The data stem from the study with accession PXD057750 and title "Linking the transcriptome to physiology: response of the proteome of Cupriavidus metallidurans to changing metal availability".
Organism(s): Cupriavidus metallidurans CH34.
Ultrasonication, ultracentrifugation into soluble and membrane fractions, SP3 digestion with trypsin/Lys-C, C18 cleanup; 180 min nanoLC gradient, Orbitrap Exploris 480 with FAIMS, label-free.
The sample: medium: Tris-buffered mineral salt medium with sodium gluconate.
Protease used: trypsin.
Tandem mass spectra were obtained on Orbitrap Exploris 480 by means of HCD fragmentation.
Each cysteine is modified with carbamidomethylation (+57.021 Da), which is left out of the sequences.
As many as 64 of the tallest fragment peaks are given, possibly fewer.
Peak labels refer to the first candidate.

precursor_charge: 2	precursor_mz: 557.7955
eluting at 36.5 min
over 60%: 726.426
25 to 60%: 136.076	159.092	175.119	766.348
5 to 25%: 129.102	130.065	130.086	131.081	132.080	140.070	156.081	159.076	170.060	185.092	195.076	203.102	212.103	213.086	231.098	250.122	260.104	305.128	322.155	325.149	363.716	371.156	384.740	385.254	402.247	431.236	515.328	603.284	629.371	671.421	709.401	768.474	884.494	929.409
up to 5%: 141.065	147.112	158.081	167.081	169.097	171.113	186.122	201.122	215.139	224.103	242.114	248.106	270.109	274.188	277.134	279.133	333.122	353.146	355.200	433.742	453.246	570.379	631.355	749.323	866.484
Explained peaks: y1 175.119 | y2 274.188 | y3 402.247 | y4 515.328 | y5 629.371 | y6 726.426 | y6++ 363.716 | y8 884.494 | b2 231.098 | y6-NH3 709.401 | y6-NH3++ 355.200 | y8-H2O 866.484 | y8-H2O++ 433.742 | b2-H2O 213.086 | b3-H2O 270.109 | b4-H2O 371.156 | a2 203.102 | internal-PNLQ 453.246
Peptide: ETGTPNLQVR
Certainty: 0.99
PTMs: none | Chemical formula: C46H79N15O17
Apparently also in the isolation window: WYYGDQQR, 2+, precursor 558.25. Ions: y3 431.236 | y5 603.284 | y6 766.348 | y7 929.409